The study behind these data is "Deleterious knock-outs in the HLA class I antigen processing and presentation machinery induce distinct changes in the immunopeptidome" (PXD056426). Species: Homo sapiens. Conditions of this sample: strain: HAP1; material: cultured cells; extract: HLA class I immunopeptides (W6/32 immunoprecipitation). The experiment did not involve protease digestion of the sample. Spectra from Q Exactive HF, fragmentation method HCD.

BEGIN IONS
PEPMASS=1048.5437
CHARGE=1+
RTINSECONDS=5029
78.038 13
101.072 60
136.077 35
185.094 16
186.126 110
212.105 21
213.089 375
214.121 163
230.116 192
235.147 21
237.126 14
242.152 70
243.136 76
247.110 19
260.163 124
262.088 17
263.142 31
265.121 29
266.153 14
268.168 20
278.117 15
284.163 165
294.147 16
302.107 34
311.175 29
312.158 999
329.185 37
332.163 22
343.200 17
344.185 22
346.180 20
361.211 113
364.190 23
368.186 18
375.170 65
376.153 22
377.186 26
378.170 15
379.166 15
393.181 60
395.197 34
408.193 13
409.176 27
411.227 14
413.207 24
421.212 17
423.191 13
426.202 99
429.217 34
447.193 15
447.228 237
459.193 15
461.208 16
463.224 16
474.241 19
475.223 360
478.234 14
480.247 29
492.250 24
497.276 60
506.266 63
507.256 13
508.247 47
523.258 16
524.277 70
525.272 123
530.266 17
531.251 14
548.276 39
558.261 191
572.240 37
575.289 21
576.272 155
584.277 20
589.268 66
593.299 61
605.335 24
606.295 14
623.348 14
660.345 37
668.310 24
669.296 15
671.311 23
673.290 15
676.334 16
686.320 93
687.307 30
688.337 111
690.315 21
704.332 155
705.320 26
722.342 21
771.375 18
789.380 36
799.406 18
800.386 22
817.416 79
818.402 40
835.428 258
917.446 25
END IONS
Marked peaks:
m/z 101.072: Imm-Q
m/z 136.077: Imm-Y
m/z 186.126: a2
m/z 214.121: b2
m/z 242.152: y2-H2O
m/z 260.163: y2
m/z 311.175: b3
m/z 312.158: int VPD
m/z 343.200: y3-H2O
m/z 346.180: int VYT-H2O
m/z 361.211: y3
m/z 364.190: int VYT
m/z 375.170: int YTQ-H2O
m/z 378.170: int DVY
m/z 393.181: int YTQ
m/z 408.193: b4-H2O
m/z 409.176: b4-NH3
m/z 411.227: int VPDV
m/z 426.202: b4
m/z 475.223: int PDVY
m/z 492.250: int VYTQ
m/z 497.276: a5
m/z 506.266: y4-H2O
m/z 508.247: b5-NH3
m/z 524.277: y4
m/z 525.272: b5
m/z 576.272: int PDVYT
m/z 605.335: y5-H2O
m/z 623.348: y5
m/z 660.345: a6
m/z 671.311: b6-NH3
m/z 688.337: b6
m/z 704.332: int PDVYTQ
m/z 771.375: b7-H2O
m/z 789.380: b7
m/z 817.416: y7-H2O
m/z 818.402: y7-NH3
m/z 835.428: y7
m/z 917.446: b8
First choice: NVPDVYTQI
ID confidence: very high, 99%
PTMs: none; Molecular formula: C47H73N11O16; Precursor mass error: +12.2 ppm; Cleavages seen: 7 of 8; Protein: Sperm-associated antigen 16 protein (SPAG16, Q8N0X2); Neutral mass: 1047.536 Da